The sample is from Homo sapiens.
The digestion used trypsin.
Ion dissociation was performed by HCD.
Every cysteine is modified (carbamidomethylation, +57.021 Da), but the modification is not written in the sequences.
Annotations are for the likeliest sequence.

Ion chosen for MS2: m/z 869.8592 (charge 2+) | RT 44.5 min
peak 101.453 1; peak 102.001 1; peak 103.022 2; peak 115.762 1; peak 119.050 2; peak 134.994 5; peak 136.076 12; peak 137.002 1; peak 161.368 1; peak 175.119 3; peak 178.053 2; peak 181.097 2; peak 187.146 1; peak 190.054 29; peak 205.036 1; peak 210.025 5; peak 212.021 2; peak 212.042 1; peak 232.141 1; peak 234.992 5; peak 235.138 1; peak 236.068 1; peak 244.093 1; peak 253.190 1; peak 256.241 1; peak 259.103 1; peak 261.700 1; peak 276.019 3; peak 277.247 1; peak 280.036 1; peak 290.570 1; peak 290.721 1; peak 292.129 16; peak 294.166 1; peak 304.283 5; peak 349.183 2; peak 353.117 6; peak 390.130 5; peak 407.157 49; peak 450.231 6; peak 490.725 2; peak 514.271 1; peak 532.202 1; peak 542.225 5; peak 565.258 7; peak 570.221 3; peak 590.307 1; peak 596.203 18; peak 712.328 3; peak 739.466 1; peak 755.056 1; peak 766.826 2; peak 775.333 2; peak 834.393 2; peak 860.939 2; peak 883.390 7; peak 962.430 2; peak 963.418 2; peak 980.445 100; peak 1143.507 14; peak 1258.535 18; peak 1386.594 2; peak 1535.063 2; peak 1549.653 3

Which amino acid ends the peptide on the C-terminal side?
R = arginine.

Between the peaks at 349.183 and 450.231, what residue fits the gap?
The match is threonine (T): gap 101.048, residue mass 101.048.

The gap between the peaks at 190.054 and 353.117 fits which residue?
The observed gap, 163.063, agrees with the residue mass of tyrosine (Y), 163.063.

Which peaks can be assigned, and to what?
{"175.119": "y1 +R", "349.183": "y3 +SS", "450.231": "y4 +T", "565.258": "y5 +D", "712.328": "y6 +F", "883.390": "y8 +GN", "980.445": "y9 +P", "490.725": "y9²⁺", "1143.507": "y10 +Y", "1258.535": "y11 +D", "1386.594": "y12 +Q", "1549.653": "y13 +Y", "775.333": "y13²⁺", "190.054": "b1 +(+42.01)-M(+15.99)", "353.117": "b2 +Y", "596.203": "b4 +QD", "962.430": "y9-H2O", "963.418": "y9-NH3", "766.826": "y13-NH3²⁺", "532.202": "b4-CH4SO", "244.093": "internal QD", "292.129": "internal YQ", "407.157": "internal YQD", "570.221": "internal YQDY", "136.076": "Imm-Y"}

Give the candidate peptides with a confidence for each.
(+42.01)-M(+15.99)YQDYPGNFDTSSR (firm)

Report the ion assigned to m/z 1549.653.
The ion at m/z 1549.653 is y13, corresponding to the last 13 residues (YQDYPGNFDTSSR), charge 1+.

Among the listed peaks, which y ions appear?
y1, y3, y4, y5, y6, y8, y9, y10, y11, y12 and y13.